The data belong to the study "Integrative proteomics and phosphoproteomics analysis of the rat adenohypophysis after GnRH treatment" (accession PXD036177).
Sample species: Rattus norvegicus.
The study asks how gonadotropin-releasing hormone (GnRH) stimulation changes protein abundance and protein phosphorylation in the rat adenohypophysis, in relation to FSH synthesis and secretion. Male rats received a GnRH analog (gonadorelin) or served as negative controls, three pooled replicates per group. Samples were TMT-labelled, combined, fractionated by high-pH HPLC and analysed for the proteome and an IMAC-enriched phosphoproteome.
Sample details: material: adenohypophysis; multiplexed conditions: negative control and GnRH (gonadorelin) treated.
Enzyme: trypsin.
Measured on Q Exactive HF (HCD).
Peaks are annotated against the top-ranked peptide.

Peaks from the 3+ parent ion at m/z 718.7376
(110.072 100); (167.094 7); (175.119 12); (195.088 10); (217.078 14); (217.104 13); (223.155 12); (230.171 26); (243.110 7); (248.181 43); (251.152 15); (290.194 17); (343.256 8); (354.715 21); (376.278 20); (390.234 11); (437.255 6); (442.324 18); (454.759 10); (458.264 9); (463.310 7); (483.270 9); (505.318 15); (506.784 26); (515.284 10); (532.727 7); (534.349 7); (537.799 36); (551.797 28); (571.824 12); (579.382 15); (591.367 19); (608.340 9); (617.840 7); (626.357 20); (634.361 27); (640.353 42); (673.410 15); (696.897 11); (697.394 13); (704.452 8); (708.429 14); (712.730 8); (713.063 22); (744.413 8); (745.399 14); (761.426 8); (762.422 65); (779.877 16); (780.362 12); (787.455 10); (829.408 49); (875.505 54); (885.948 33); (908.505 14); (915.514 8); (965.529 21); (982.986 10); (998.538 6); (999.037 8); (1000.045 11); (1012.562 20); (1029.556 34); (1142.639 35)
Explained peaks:
  376.278 y(1)
  505.318 y(2)
  634.361 y(3)
  762.422 y(4)
  875.505 y(5)
  1012.562 y(6)
  506.784 y(6)++
  343.256 b(1)
  673.410 b(4)
  787.455 b(5)
  915.514 b(6)
  1029.556 b(7)
  1142.639 b(8)
  640.353 b(9)++
  696.897 b(10)++
  744.413 y(4)-H2O
  745.399 y(4)-NH3
  712.730 parent-H2O+++
  713.063 parent-NH3+++
  223.155 internal LH-CO
  243.110 internal QN
  251.152 internal LH
  110.072 Imm-H
  230.171 cleaved tag
  697.394 b(10)++ isotope
Proposed sequence: (tmt)-LTTQNQNLHIQEEK(tmt)
Certainty: 99%
Alternative assignments: none found
Formula: C87[13C]8H158N24[15N]2O30
Theoretical neutral mass: 2153.1846 Da
Intensity explained: 51%
Measured neutral mass: 2153.191 Da
Residues whose order the peaks leave open: T2-Q4